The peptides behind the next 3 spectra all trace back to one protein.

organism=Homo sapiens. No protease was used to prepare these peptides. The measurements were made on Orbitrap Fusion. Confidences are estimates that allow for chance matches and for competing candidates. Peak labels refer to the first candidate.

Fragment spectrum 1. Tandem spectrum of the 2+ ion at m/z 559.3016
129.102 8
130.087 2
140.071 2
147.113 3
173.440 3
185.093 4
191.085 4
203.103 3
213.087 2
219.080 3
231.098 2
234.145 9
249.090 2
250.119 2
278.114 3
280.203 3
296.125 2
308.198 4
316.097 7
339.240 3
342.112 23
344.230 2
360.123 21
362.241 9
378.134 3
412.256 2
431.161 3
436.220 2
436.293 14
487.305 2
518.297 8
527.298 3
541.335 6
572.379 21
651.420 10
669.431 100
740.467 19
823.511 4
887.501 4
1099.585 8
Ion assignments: y(1) +K (147.113), y(2) +S (234.145), y(3) +K (362.241), y(5) +PI (572.379), y(6) +P (669.431), y(7) +A (740.467), y(8) +M[Oxidation] (887.501), b(2) +ET (231.098), b(3) +M[Oxidation] (378.134), y(1)-H2O (129.102), y(1)-NH3 (130.087), y(3)-H2O (344.230), y(6)-H2O (651.420), y(8)-CH4SO (823.511), b(2)-H2O (213.087), b(3)-H2O (360.123), b(4)-H2O (431.161), a(2) (203.103), precursor-CH4SO 2+ (527.298), internal M[Oxidation]A-CO (191.085), internal M[Oxidation]A (219.080), internal TM[Oxidation] (249.090), internal PPI (308.198), internal PIK (339.240), internal PPIK (436.293)
Ranked matches:
- ETM[Oxidation]APPIKSK, confident, 99%

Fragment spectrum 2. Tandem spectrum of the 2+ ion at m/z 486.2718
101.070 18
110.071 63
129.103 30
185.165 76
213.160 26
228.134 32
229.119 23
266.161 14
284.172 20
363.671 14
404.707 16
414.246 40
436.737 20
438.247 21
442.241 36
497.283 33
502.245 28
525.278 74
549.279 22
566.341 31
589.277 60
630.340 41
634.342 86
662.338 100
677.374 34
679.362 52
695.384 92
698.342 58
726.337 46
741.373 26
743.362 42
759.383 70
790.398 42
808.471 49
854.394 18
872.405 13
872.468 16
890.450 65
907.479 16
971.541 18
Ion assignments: y(2) +HK (284.172), y(4) +AM[Oxidation] (502.245), y(5) +K (630.340), y(6) +E (759.383), y(7) +L (872.468), y(7) 2+ (436.737), b(2) +VL (213.160), y(1)-H2O (129.103), y(2)-H2O (266.161), y(4)-CH4SO (438.247), y(5)-CH4SO (566.341), y(6)-CH4SO (695.384), y(6)-H2O (741.373), y(7)-CH4SO (808.471), b(7)-NH3 2+ (404.707), a(2) (185.165), precursor (971.541), immonium H (110.071)
Ranked matches:
- VLEKAM[Oxidation]HK, confident, 99%

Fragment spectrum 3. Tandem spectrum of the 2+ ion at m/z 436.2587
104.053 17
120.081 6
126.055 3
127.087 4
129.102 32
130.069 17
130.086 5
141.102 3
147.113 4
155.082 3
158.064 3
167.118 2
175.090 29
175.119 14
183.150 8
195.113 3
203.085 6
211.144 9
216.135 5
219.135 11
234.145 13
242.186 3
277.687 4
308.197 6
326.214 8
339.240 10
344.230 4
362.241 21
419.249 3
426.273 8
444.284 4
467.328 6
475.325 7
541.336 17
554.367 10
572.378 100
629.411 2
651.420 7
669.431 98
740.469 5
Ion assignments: y(1) +K (147.113), y(2) +S (234.145), y(3) +K (362.241), y(4) +I (475.325), y(5) +P (572.378), y(6) +P (669.431), y(7) +A (740.469), b(2) +MA (203.085), y(1)-H2O (129.102), y(1)-NH3 (130.086), y(2)-H2O (216.135), y(3)-H2O (344.230), y(5)-H2O (554.367), y(5)-H2O 2+ (277.687), y(6)-H2O (651.420), y(6)-H2O 2+ (326.214), a(2) (175.090), internal PP-CO (167.118), internal PI-CO (183.150), internal PP (195.113), internal PI (211.144), internal IK (242.186), internal PPI (308.197), internal PIK (339.240), internal PIKS (426.273), immonium M (104.053)
Ranked matches:
- MAPPIKSK, confident, 99%

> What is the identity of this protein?
Ras and Rab interactor 2 (RIN2, Q8WYP3).

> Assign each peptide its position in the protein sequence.
ETMAPPIKSK (471-480), MAPPIKSK (473-480), VLEKAMHK (590-597).

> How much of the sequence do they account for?
A total of 18 of 895 residues (2%).